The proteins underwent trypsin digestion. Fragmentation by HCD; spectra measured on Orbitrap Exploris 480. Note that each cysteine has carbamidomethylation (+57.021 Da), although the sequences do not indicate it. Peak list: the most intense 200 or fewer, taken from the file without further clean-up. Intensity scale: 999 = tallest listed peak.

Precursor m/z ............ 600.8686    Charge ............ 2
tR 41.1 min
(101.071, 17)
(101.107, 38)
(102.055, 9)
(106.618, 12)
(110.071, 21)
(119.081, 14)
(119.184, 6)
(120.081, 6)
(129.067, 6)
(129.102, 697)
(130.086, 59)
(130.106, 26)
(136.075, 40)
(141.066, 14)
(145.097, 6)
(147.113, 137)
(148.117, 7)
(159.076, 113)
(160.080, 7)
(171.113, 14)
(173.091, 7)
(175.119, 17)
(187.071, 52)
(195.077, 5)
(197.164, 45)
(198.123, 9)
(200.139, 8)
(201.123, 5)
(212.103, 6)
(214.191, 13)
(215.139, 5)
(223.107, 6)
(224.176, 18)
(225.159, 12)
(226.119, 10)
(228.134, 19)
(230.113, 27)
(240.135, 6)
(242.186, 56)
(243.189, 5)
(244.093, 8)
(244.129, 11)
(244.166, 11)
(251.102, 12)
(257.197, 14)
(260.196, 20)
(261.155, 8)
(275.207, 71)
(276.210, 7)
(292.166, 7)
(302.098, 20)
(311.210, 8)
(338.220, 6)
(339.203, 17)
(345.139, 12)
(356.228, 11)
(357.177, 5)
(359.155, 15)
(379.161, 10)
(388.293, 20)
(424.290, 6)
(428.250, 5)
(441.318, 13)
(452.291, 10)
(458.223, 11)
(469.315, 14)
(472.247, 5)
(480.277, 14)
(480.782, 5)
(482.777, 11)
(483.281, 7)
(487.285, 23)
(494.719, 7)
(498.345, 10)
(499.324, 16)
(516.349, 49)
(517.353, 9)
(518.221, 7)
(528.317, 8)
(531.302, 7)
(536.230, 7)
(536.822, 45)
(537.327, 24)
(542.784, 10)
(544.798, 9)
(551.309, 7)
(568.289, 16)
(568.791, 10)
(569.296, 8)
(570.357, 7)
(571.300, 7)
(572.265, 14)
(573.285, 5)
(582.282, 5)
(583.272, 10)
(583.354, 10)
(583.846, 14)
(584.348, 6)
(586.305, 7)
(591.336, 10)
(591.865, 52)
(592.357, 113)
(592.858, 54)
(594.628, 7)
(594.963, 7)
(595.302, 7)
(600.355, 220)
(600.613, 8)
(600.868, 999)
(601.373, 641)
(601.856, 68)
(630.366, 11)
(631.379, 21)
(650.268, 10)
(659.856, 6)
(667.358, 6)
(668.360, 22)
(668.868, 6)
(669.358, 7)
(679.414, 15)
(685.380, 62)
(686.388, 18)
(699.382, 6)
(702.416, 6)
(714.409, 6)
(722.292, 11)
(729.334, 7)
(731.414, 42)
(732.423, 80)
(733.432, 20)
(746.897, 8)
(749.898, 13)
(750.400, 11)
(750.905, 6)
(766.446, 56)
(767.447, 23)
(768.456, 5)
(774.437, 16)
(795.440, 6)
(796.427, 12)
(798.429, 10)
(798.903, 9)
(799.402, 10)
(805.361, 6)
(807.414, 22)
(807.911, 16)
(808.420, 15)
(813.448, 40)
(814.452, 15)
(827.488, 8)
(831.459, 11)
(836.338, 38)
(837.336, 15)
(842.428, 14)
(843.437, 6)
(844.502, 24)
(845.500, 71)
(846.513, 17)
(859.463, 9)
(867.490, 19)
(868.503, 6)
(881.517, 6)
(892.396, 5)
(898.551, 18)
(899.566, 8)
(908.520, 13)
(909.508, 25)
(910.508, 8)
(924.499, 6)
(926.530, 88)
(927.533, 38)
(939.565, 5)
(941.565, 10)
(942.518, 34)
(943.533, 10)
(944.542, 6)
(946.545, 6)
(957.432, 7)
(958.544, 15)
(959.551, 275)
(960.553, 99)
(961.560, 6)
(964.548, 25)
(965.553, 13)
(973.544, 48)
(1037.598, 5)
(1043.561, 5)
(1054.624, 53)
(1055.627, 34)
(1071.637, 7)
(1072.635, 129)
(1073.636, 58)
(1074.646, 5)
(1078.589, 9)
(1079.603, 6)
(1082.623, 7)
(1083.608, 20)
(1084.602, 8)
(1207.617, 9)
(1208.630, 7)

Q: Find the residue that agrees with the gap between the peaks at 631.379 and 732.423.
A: The gap is 101.044, which matches threonine (T), residue mass 101.048.

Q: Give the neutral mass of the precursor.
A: Computed: 1199.723 Da. Method: (m/z − 1.00728) × 2.

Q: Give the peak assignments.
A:
y1	147.113
y2	275.207
y3	388.293
y4	516.349
y5	631.379
y6	732.423
y7	845.500
y8	959.551
y8 2+	480.277
y9	1072.635
y9 2+	536.822
b2	242.186
b3	356.228
b4	469.315
b5	570.357
b6	685.380
b7	813.448
b8	926.530
b9	1054.624
y1-H2O	129.102
y1-NH3	130.086
y2-H2O	257.197
y4-NH3	499.324
y6-H2O	714.409
y8-NH3	942.518
b2-H2O	224.176
b2-NH3	225.159
b3-H2O	338.220
b3-NH3	339.203
b4-NH3	452.291
b6-NH3	668.360
b7-H2O	795.440
b7-NH3	796.427
b8-H2O	908.520
b8-NH3	909.508
b9-NH3	1037.598
a1	101.107
a2	214.191
a4	441.318
p-H2O 2+	591.865
p-NH3 2+	592.357
p 2+	600.868
internal-IN-CO	200.139
internal-LT	215.139
internal-IN	228.134
internal-DQ	244.093
internal-TDQ	345.139
internal-DQL	357.177
internal-LTDQ	458.223
Imm-Q	101.071
y1-H2O isotope	130.106
y1 isotope	148.117
b2 isotope	243.189
y2 isotope	276.210
y8 2+ isotope	480.782
y4 isotope	517.353
y9 2+ isotope	537.327
p-NH3 2+ isotope	592.858
p 2+ isotope	601.373
b6-NH3 isotope	669.358
b6 isotope	686.388
y6 isotope	733.432
b7 isotope	814.452
b8-NH3 isotope	910.508
b8 isotope	927.533
y8 isotope	960.553
y8 2nd isotope	961.560
b9 isotope	1055.627
y9 isotope	1073.636
y9 2nd isotope	1074.646

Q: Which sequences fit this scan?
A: KINLTDQLKK, 0.99